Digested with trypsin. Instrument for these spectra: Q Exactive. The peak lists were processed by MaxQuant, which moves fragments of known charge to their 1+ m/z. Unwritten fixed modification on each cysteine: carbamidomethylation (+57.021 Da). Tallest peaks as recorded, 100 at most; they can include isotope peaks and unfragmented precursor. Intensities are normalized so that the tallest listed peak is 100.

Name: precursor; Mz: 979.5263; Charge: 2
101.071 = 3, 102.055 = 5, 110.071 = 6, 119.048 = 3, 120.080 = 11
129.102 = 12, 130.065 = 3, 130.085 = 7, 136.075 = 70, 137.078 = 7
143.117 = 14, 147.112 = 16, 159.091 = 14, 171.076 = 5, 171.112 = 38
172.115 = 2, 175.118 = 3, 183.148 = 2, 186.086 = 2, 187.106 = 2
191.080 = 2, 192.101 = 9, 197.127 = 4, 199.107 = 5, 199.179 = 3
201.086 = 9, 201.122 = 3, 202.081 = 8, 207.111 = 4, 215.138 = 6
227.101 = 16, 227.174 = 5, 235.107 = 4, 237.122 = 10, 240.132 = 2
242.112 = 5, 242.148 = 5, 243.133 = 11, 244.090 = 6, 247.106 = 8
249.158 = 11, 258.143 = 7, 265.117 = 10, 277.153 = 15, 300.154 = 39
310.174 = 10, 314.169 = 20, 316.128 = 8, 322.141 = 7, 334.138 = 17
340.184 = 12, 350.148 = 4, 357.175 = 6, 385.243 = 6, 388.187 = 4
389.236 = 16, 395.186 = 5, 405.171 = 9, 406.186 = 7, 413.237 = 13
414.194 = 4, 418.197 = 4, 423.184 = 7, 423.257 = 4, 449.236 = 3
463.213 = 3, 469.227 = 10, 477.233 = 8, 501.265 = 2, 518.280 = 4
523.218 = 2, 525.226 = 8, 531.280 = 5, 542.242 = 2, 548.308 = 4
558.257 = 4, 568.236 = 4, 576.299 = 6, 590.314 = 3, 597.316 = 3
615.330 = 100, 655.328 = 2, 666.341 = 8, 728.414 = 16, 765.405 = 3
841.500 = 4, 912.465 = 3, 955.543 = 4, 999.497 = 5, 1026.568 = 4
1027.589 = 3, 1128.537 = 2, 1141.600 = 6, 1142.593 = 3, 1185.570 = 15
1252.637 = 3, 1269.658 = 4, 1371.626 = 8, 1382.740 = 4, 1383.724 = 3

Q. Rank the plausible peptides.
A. VAELYLQDANLLPELEK 99%

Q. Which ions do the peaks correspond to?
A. y5 615.330, imm. Y 136.075, b3 300.154, b2 171.112, int(AEL) 314.169, y3 389.236, int(PE) 227.101, y6 728.414, y1 147.112, int(LY) 277.153, a2 143.117, b4 413.237, int(LPE) 340.184, y1-H2O 129.102, int(EL) 243.133, int(LY-CO) 249.158, int(PELE) 469.227, int(AE) 201.086, int(AELY) 477.233, y1-NH3 130.085, imm. Y isotope 137.078, y2-H2O 258.143, y10 1141.600, int(LQD) 357.175, b5 576.299, int(QD) 244.090, int(EL-CO) 215.138, a4 385.243, int(LL) 227.174, imm. E 102.055, int(LQ) 242.148, int(PE-CO) 199.107, y4 518.280, int(DANL) 414.194, y8 955.543, a5 548.308, y7 841.500, y12 1382.740, y9 1026.568, y11 1269.658, y5-H2O 597.316, y11-NH3 1252.637, imm. Q 101.071, int(LL-CO) 199.179, b2 isotope 172.115, int(AN) 186.086

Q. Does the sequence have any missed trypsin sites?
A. Zero.